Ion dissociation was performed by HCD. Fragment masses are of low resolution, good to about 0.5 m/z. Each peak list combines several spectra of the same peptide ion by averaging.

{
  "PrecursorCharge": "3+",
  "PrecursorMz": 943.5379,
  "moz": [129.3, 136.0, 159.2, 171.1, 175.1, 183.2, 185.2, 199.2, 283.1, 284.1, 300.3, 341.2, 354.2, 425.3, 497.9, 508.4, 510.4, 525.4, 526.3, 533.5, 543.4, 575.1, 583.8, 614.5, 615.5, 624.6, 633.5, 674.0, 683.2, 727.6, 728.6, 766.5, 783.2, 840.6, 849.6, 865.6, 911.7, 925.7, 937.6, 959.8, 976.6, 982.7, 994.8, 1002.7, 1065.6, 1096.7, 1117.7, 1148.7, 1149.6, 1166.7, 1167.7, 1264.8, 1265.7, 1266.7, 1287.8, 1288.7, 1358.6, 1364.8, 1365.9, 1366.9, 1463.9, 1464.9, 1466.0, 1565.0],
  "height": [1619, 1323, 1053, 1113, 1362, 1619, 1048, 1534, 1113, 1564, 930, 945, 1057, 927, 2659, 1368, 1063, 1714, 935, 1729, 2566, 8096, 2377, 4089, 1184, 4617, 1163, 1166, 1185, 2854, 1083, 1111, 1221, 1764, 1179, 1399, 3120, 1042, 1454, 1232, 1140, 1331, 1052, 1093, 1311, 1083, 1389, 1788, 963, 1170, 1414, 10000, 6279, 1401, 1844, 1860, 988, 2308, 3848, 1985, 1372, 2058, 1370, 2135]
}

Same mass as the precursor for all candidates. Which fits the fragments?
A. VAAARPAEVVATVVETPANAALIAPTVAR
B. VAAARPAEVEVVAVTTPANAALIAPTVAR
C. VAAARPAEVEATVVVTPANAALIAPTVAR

Answer: C

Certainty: firm
Fragment annotation: b2 at 171.1, y1 at 175.1, b10++ at 497.9, y5-H2O at 525.4, b11++ at 533.5, y5 at 543.4, b12-H2O++ at 575.1, b12++ at 583.8, y6 at 614.5, y6 isotope at 615.5, b14-H2O++ at 674.0, b14++ at 683.2, y7 at 727.6, y7 isotope at 728.6, b8 at 766.5, b16++ at 783.2, y8 at 840.6, b9 at 865.6, y9 at 911.7, precursor-H2O+++ at 937.6, b20++ at 959.8, b10-H2O at 976.6, y10 or y20++ at 982.7, b11 at 1065.6, y11 at 1096.7, b12-H2O at 1148.7, b12-H2O isotope at 1149.6, b12 at 1166.7, y12 at 1167.7, y13 at 1264.8, b14 at 1364.8, y14 at 1365.9, y14 isotope at 1366.9, b15 at 1463.9, y15 at 1464.9, y15 isotope at 1466.0, b16 at 1565.0